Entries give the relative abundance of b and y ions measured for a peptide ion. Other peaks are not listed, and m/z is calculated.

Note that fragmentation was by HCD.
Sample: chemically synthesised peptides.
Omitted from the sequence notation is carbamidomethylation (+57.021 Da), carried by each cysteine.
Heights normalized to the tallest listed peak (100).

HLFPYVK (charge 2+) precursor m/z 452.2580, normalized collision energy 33
147.11 100 y1
246.18 29 y2
251.15 65 b2
398.22 59 b3
409.24 9 y3
495.27 7 b4
506.30 42 y4
653.37 28 y5
658.33 34 b5
757.40 5 b6
766.45 13 y6

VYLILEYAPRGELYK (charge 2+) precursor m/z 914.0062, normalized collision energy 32
147.11 20 y1
263.14 100 b2
310.18 10 y2
376.22 79 b3
489.31 17 b4
602.39 4 b5
669.86 14 y11++
726.40 14 y12++
782.94 11 y13++
862.48 34 y7
864.47 8 y14++
933.52 33 y8
1096.58 61 y9
1225.62 59 y10
1338.71 97 y11
1404.75 10 b12
1451.79 34 y12
1517.84 8 b13
1564.87 12 y13
1680.90 6 b14

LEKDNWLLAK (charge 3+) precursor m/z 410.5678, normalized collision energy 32
147.11 79 y1
218.15 100 y2
243.13 13 b2
331.23 81 y3
371.23 1 b3
393.69 4 b6++
444.32 49 y4
486.26 11 b4
494.28 13 y8++
558.81 4 y9++
600.30 12 b5
630.40 10 y5
744.44 7 y6
786.38 14 b6
859.47 24 y7
899.46 3 b7

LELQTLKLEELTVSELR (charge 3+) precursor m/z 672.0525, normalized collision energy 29
175.12 9 y1
243.13 100 b2
288.20 23 y2
302.18 1 y5++
352.70 3 y6++
356.22 15 b3
409.24 3 y7++
413.76 1 b7++
417.25 12 y3
484.28 5 b4
504.28 88 y4
534.82 5 b9++
585.32 17 b5
599.34 11 b10++
603.35 74 y5
655.88 2 b11++
658.87 16 y11++
698.41 10 b6
704.39 100 y6
706.41 10 b12++
715.42 14 y12++
765.94 33 y13++
817.48 29 y7
826.50 10 b7
829.97 30 y14++
886.51 85 y15++
920.52 2 b16++
939.59 6 b8
946.52 24 y8
951.03 20 y16++
1068.63 12 b9
1075.56 19 y9
1188.65 19 y10
1197.67 20 b10
1310.76 3 b11
1316.74 6 y11
1411.80 1 b12
1429.83 1 y12
1530.87 1 y13

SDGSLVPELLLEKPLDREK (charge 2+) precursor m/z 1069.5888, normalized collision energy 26
347.12 11 b4
432.26 42 y3
460.20 50 b5
559.27 53 b6
757.42 55 y6
785.37 11 b8
790.46 55 y13++
839.99 18 y14++
885.52 37 y7
898.45 8 b9
968.56 13 y17++
1014.56 11 y8
1124.62 8 b11
1127.64 18 y9
1240.73 13 y10
1353.81 8 y11
1579.91 100 y13

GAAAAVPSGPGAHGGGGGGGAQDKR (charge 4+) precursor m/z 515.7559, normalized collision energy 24
129.07 2 b2
200.10 5 b3
271.14 5 b4
303.21 3 y2
342.18 8 b5
441.25 7 b6
479.23 2 y17+++
508.24 2 y18+++
540.59 100 y19+++
573.62 14 y20+++
689.83 1 y16++
718.34 3 y17++
761.86 3 y18++
810.39 7 y19++

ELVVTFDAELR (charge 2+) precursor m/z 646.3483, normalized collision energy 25
175.12 4 y1
243.13 49 b2
288.20 5 y2
342.20 36 b3
417.25 1 y3
441.27 7 b4
475.75 5 y8++
488.28 8 y4
525.28 6 y9++
542.32 4 b5
603.31 24 y5
750.38 40 y6
851.43 100 y7
950.49 71 y8
1049.56 30 y9

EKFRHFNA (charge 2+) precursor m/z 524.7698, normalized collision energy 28
204.10 40 y2
351.17 17 y3
423.22 36 b6++
460.25 47 y7++
480.25 98 b7++
644.33 26 y5
698.37 30 b5
791.39 100 y6
845.44 27 b6

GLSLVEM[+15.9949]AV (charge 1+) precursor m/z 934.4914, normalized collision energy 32
171.11 26 b2
189.12 31 y2
258.14 100 b3
336.16 76 y3
371.23 73 b4
465.20 30 y4
470.30 41 b5
564.27 18 y5
599.34 26 b6
746.38 15 b7
817.41 14 b8

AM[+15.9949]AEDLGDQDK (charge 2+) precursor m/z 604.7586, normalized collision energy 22
147.11 5 y1
219.08 100 b2
262.14 7 y2
290.12 28 b3
390.20 8 y3
419.16 18 b4
495.72 2 y9++
505.23 7 y4
534.19 12 b5
562.25 46 y5
569.24 33 y10++
647.27 15 b6
675.33 19 y6
704.29 3 b7
790.36 28 y7
819.32 3 b8
919.40 23 y8
947.38 2 b9
990.44 92 y9
1062.40 2 b10

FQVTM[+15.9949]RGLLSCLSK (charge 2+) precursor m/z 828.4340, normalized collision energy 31
147.11 48 y1
234.14 99 y2
276.13 100 b2
347.23 34 y3
375.20 16 b3
475.25 5 b8++
507.26 34 y4
531.79 19 b9++
594.29 57 y5
641.34 11 y11++
690.87 20 y12++
707.38 25 y6
754.90 10 y13++
755.38 14 b13++
877.48 17 y8
949.49 22 b8
1033.58 5 y9
1062.58 43 b9
1149.61 23 b10
1281.67 16 y11
1309.64 22 b11
1380.73 16 y12
1422.72 23 b12
1509.76 17 b13

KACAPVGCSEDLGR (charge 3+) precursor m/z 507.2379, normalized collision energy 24
175.12 2 y1
232.14 14 y2
264.63 22 b5++
314.17 8 b6++
338.67 14 y6++
342.68 14 b7++
345.22 18 y3
360.17 6 b3
418.68 27 y7++
422.69 8 b8++
431.21 62 b4
447.19 8 y8++
460.25 45 y4
466.21 5 b9++
528.26 16 b5
545.25 12 y10++
580.77 7 y11++
589.29 42 y5
627.33 63 b6
676.33 100 y6
684.35 50 b7
836.36 14 y7
844.38 19 b8
893.38 47 y8
931.41 6 b9
992.45 3 y9

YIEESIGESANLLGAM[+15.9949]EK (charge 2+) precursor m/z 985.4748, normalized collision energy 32
147.11 3 y1
276.16 6 y2
277.15 52 b2
406.20 32 b3
423.19 30 y3
494.23 16 y4
535.24 15 b4
551.25 80 y5
622.27 13 b5
664.33 37 y6
674.84 1 y13++
777.42 14 y7
792.38 3 b7
891.46 19 y8
921.42 2 b8
962.50 18 y9
1049.53 42 y10
1178.57 16 y11
1235.59 100 y12
1306.62 3 b12
1348.68 24 y13
1435.71 24 y14
1564.75 8 y15
1693.79 7 y16

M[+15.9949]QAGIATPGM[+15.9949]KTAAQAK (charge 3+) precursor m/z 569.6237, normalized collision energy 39
147.11 47 y1
209.13 1 y4++
218.15 45 y2
276.10 70 b2
346.21 11 y3
347.14 41 b3
359.22 2 y7++
404.16 17 b4
417.25 25 y4
432.73 8 y8++
461.24 12 y9++
488.28 34 y5
509.77 100 y10++
517.24 7 b5
560.29 23 y11++
588.28 5 b6
589.33 65 y6
595.81 7 y12++
680.87 7 y14++
716.38 4 y15++
717.43 30 y7
864.46 6 y8
921.48 14 y9
1018.53 58 y10
1119.58 10 y11
1190.62 6 y12